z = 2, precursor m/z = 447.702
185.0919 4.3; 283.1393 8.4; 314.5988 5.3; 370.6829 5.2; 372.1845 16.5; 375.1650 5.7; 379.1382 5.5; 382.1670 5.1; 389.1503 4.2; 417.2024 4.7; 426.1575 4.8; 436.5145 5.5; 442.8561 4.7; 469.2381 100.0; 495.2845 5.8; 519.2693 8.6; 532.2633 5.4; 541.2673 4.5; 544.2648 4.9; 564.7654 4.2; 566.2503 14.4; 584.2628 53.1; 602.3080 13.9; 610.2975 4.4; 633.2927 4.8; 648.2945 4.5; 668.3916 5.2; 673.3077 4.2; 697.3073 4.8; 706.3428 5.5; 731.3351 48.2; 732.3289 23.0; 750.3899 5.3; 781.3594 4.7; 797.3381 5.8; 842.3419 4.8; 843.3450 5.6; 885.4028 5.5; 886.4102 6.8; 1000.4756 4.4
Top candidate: YFDPAN[Ammonia-loss]GK, fair, 70%
Precursor neutral mass: 893.389 Da
Annotation:
m/z 372.1845: y4
m/z 469.2381: y5
m/z 584.2628: y6
m/z 731.3351: y7
m/z 426.1575: b3
m/z 566.2503: y6-H2O
m/z 283.1393: a2

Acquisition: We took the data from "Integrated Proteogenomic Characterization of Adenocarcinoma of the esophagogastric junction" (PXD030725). The biological material was derived from Homo sapiens. The sample: material: esophagogastric junction tissue. The digestion used trypsin. Spectrometer: autoflex.